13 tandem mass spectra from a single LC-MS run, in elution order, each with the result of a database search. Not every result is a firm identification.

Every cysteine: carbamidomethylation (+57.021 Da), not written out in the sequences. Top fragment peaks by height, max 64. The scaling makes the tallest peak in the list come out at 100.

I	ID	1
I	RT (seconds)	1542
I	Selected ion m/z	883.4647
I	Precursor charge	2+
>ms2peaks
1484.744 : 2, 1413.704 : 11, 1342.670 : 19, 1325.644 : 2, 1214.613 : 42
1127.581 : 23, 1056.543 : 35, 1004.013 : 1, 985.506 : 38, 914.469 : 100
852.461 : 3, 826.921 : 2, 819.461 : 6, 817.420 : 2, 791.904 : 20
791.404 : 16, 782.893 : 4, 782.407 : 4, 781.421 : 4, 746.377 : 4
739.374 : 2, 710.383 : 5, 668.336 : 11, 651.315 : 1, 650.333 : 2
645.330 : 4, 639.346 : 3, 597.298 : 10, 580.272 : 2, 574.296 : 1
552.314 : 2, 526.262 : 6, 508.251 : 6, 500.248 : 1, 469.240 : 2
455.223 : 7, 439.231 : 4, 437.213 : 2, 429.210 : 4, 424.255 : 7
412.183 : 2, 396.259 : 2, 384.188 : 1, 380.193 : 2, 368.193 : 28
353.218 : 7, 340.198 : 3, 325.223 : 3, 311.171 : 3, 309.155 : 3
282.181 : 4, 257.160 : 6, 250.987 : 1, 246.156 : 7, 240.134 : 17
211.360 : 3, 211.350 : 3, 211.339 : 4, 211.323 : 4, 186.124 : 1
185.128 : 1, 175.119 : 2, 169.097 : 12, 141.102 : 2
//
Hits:
- AIPALADAEALMHRMR | outside chance
- AIPAALDAEALMHRMR | outside chance
The order of two neighbouring residues is in doubt.
Peak labels (best match):
791.90,y14++ M+1
791.40,y14++
1413.70,y12
353.22,b4
782.89,y14-NH3++
282.18,b3
325.22,a4
175.12,y1
1484.74,y13
185.13,b2

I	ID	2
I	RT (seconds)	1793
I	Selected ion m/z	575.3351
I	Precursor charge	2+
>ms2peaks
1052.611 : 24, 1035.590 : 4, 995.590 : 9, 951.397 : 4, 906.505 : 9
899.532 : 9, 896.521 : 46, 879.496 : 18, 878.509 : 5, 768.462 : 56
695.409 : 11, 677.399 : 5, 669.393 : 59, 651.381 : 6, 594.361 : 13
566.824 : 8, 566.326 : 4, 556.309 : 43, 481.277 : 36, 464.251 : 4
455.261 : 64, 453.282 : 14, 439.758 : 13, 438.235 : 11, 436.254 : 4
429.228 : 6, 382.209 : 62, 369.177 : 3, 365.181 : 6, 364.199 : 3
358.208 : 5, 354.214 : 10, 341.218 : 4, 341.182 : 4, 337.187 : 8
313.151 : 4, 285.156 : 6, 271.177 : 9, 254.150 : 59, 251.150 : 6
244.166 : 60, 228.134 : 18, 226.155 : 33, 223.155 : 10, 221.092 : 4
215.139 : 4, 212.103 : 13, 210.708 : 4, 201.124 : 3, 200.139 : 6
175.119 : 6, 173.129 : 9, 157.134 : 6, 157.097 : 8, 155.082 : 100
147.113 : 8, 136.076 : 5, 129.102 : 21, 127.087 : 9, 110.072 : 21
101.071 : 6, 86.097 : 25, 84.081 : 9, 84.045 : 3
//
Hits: not identified

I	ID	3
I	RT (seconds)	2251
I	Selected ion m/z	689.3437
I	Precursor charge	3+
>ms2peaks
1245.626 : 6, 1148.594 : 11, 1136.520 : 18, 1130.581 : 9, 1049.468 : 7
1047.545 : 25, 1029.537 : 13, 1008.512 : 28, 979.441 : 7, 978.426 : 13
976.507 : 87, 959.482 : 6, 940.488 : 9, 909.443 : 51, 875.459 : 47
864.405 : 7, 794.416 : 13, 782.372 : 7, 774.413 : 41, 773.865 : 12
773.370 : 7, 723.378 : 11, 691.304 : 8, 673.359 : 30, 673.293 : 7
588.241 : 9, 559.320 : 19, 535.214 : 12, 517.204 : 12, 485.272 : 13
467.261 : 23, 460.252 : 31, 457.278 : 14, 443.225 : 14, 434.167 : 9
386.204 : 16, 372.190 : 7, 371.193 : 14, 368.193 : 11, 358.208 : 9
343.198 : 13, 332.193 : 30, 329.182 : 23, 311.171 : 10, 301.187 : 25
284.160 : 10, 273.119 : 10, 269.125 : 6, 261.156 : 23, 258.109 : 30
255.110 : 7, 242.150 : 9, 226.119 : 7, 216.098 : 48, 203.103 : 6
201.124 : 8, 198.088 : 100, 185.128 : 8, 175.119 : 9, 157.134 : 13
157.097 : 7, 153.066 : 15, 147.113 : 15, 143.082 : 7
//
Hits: none found

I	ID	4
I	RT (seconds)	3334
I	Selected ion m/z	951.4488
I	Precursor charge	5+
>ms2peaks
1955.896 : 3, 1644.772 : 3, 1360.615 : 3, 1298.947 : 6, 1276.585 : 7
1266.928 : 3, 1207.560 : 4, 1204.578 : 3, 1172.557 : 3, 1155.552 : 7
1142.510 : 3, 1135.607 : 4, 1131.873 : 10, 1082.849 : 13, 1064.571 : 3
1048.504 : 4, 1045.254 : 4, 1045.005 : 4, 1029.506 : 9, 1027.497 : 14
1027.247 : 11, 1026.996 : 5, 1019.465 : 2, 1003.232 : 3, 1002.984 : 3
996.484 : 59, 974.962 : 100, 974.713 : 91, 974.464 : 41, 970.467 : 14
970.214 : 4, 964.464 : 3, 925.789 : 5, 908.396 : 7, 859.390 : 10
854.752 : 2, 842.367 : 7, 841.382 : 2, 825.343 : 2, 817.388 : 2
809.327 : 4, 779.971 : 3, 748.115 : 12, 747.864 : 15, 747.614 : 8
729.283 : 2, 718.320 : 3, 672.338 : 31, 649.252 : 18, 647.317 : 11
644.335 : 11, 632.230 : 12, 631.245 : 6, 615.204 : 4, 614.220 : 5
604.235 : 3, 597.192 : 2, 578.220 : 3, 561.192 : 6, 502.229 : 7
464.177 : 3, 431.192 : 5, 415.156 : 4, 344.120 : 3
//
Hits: no confident match

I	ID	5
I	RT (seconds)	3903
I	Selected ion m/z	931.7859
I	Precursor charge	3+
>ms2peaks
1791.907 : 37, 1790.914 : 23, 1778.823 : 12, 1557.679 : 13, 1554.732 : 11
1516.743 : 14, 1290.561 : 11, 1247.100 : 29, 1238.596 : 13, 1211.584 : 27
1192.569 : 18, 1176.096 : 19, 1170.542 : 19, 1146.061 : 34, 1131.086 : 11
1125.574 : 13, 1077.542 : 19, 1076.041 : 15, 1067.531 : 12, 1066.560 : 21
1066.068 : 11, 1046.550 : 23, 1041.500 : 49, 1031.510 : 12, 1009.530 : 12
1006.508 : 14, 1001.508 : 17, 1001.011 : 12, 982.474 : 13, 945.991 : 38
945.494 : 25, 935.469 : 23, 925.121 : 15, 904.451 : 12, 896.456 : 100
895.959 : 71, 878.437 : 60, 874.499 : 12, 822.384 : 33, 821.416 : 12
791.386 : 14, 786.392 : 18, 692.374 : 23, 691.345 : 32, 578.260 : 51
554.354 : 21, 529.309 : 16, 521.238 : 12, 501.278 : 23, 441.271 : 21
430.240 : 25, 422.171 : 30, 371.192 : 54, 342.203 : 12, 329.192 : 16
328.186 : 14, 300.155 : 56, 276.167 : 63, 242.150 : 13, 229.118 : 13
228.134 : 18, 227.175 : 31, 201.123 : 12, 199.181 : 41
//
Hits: no confident match

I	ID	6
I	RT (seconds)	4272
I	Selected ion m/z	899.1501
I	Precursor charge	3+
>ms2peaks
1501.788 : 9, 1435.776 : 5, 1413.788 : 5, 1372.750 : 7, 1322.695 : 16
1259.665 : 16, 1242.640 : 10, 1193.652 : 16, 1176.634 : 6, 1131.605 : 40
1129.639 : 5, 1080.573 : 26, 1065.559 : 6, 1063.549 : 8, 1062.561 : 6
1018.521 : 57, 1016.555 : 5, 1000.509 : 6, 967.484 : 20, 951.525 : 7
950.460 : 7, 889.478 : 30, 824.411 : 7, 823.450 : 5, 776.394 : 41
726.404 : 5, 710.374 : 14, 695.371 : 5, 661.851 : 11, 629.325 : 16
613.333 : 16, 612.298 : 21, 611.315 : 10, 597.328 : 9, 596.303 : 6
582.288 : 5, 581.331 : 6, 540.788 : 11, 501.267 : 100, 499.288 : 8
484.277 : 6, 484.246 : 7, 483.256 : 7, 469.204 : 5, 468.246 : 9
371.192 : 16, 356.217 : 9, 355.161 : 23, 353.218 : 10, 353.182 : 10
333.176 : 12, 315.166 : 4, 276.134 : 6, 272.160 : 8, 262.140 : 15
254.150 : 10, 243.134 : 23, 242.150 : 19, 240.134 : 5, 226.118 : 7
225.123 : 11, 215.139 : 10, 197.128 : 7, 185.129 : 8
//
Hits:
- ALSVQNPQELIELQIELFQPAADK isolated at M+1 | probable
Modifications: none
Elemental formula: C121H196N30O39
Calculated monoisotopic mass: 2693.4276 Da
Residues whose order the peaks leave open: A1-L2, V4-Q5, P7-E9, P20-A21, D23-K24
Peak labels:
501.27,y5
1018.52,y9
776.39,y7
1131.61,y10
889.48,y8
1080.57,b10
243.13,internal-EL
355.16,internal-PQE
612.30,y6-NH3
967.48,b9
242.15,internal-LQ
1259.67,y11
371.19,internal-QEL
1322.70,b12
629.33,y6
1193.65,b11
613.33,b6
262.14,y2
710.37,internal-PQELIE
333.18,y3
225.12,internal-EL-H2O
611.32,y6-H2O
353.22,b4-H2O
353.18,internal-QEL-H2O
215.14,internal-EL-CO
1242.64,y11-NH3
254.15,b3-H2O
356.22,internal-ELI
468.25,internal-PQEL
1501.79,y13
1063.55,b10-NH3
499.29,b5
185.13,b2
272.16,b3
1372.75,y12
226.12,internal-PQ
483.26,y5-H2O
950.46,b9-NH3
596.30,b6-NH3
581.33,internal-PQELI
484.28,internal-QELI
1000.51,y9-H2O
1062.56,b10-H2O
1176.63,b11-NH3
276.13,internal-FQ
1435.78,b13
469.20,internal-NPQE
240.13,internal-PAA
315.17,y6++

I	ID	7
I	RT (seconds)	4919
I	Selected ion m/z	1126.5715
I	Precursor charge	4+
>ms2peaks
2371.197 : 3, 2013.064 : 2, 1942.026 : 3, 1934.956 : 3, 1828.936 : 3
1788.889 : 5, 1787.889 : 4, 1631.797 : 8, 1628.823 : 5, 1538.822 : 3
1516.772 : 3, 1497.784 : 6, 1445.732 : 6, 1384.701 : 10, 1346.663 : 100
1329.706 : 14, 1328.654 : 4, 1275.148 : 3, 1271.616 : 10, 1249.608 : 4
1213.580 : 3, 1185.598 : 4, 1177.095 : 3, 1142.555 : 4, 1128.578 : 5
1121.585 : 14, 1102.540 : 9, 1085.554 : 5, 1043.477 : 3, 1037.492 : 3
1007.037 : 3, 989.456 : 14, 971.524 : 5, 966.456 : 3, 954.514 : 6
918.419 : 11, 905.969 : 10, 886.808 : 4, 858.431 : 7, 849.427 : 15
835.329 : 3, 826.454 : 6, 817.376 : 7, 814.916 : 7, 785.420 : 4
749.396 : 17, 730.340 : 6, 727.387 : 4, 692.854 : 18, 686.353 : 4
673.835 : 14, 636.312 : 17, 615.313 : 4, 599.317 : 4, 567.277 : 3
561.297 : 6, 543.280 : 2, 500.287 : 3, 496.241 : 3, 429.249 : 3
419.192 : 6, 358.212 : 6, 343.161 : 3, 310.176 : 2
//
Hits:
- RGVQTGQVQMGEILM[Oxidation]SLLANENPVFGVDAVPFLATSYGDAYK isolated at M+1 | probable
Modifications: oxidation on M15
Elemental formula: C200H313N51O63S2
Calculated monoisotopic mass: 4501.2298 Da
Residues whose order the peaks leave open: R1-Q7, G11-E12, M15-G38, D39-A40, Y41-K42
Peak labels:
692.85,b13++
749.40,b14++
636.31,b12++
1271.62,b12
1384.70,b13
826.45,b8
954.51,b9
1497.78,b14
419.19,internal-FGVD
358.21,internal-PFL
1085.55,b10
615.31,internal-PVFGVD
727.39,b7
496.24,y4
429.25,internal-PFLA
343.16,internal-GVDA
500.29,internal-PVFGV
310.18,y2
543.28,b10++

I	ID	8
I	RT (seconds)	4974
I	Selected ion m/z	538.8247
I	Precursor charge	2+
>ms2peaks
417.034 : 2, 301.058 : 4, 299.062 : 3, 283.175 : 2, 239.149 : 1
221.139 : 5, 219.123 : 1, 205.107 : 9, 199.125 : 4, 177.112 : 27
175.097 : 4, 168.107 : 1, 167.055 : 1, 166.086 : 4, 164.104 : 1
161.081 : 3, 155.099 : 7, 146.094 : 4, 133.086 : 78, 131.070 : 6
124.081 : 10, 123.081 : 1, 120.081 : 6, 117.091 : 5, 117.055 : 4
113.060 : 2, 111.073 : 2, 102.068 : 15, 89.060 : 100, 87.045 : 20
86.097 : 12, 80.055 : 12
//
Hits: no confident match

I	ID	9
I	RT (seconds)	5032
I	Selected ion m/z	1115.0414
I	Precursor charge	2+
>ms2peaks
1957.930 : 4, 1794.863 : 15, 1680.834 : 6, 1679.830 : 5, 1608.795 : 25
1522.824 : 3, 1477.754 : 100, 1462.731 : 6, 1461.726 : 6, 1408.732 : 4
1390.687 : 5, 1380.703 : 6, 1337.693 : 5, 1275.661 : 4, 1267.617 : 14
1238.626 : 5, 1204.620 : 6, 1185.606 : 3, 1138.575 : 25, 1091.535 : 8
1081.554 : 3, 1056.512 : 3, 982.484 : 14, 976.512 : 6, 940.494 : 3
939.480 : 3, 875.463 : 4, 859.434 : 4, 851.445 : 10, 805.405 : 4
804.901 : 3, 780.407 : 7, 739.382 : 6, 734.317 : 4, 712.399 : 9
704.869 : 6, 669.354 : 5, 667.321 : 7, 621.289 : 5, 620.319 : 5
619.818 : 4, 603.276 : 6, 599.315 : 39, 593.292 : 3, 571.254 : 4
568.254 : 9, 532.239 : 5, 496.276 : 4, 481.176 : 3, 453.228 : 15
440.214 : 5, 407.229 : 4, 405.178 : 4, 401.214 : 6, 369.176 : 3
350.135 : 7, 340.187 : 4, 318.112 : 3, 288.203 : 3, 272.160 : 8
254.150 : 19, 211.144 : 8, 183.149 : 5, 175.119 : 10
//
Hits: not identified

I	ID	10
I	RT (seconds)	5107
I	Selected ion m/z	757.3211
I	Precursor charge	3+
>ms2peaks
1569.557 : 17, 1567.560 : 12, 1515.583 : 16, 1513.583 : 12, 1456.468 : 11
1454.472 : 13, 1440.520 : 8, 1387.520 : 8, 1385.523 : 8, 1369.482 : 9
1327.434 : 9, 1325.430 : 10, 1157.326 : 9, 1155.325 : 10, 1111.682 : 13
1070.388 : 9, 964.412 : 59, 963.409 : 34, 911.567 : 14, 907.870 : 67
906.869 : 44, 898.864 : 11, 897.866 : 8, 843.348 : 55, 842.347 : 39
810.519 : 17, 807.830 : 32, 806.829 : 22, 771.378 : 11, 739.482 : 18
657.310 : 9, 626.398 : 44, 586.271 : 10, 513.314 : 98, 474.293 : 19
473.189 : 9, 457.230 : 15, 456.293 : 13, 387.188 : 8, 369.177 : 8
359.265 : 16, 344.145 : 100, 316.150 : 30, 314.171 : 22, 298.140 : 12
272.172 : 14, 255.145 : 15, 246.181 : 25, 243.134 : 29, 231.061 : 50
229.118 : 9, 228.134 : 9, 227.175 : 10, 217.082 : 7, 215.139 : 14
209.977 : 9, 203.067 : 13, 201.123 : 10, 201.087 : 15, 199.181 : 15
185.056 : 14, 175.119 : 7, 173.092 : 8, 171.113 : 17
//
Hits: unidentified

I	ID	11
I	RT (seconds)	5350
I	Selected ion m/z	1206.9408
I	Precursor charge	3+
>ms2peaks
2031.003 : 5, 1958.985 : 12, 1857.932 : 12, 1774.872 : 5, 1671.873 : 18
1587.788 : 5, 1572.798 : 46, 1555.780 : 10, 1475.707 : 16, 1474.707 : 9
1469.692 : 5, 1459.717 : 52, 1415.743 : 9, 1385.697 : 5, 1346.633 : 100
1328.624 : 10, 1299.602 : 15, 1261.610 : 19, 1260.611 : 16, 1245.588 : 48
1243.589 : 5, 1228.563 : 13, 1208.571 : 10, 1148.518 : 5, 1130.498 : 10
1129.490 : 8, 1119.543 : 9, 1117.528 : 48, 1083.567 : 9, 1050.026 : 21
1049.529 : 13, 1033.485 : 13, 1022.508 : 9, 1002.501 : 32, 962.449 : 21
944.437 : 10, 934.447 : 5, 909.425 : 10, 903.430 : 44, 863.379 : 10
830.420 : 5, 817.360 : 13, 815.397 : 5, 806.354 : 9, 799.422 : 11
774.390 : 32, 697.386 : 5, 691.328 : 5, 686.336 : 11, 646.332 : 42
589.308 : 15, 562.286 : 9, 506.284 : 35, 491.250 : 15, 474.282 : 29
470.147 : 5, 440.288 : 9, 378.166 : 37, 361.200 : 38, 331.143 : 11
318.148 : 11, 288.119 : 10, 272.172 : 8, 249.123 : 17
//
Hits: no peptide assigned
Part of the spectrum fits: TFEIAEDGVANIVDLATGEVLLTQDVEQGDIWR, charge 3, m/z 1206.27; its peaks: b2 249.12, y2 361.20, b3 378.17, y3 474.28, b4 491.25, b5 562.29, y4 589.31, y5 646.33, b6 691.33, y6 774.39, b7 806.35, b8 863.38, y7 903.43, b9 962.45, y8 1002.50, b10 1033.49, y9 1117.53, y10 1245.59, b12 1260.61, y11 1346.63, y12 1459.72, b14 1474.71, y13 1572.80, b15 1587.79, y14 1671.87, y16 1857.93, y17 1958.99

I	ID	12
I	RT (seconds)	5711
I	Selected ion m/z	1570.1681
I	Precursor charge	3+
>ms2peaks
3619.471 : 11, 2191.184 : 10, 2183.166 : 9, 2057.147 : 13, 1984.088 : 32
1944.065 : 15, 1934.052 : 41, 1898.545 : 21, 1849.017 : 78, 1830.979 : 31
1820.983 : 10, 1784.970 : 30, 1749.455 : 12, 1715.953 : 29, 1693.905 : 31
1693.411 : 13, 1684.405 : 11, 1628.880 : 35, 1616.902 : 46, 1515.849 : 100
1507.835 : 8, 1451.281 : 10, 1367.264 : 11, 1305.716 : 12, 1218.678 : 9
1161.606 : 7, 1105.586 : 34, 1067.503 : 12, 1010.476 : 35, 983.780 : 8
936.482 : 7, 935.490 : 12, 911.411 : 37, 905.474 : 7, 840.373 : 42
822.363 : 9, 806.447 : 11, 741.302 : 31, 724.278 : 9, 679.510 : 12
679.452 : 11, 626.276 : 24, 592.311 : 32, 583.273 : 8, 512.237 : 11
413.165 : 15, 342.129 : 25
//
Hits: unknown

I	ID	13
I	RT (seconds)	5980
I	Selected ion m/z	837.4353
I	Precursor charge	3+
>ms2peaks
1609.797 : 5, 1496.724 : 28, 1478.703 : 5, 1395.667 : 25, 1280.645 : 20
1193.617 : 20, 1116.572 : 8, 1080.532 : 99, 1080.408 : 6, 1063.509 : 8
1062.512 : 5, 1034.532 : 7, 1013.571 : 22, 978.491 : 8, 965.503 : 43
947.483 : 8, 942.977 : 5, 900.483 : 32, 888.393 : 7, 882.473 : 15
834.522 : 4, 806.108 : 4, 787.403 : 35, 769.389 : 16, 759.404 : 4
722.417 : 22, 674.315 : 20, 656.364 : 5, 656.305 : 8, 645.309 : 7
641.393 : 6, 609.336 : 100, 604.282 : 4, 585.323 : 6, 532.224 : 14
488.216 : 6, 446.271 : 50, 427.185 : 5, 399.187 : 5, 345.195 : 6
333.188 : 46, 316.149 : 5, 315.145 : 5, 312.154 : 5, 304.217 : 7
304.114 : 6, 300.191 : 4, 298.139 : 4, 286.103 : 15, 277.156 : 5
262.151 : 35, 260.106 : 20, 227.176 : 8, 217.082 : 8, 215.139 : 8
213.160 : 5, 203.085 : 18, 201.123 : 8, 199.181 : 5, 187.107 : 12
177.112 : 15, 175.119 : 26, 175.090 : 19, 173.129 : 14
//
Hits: unidentified
Part of the spectrum fits: AMGLDSVLIITDSLDENLYLASR, charge 3, m/z 837.10; its peaks: y1 175.12, b2 203.09, b3 260.11, y2 262.15, y3 333.19, y4 446.27, b5 488.22, y5 609.34, b7 674.32, y6 722.42, b8 787.40, b9 900.48, y8 965.50, b10 1013.57, y9 1080.53, y10 1193.62, y11 1280.65, y12 1395.67, y13 1496.72, y14 1609.80

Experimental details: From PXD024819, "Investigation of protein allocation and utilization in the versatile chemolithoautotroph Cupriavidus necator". Biological source: Cupriavidus necator H16. Sample details: strain: H16 (DSM 428); genome: GCA_000009285.2; material: whole cells; setting: chemostat steady state; medium: minimal medium, ammonium limitation (fructose carbon source); dilution rate: 0.20 per hour. For digestion, trypsin was used. Spectra from Q Exactive HF, fragmentation method HCD.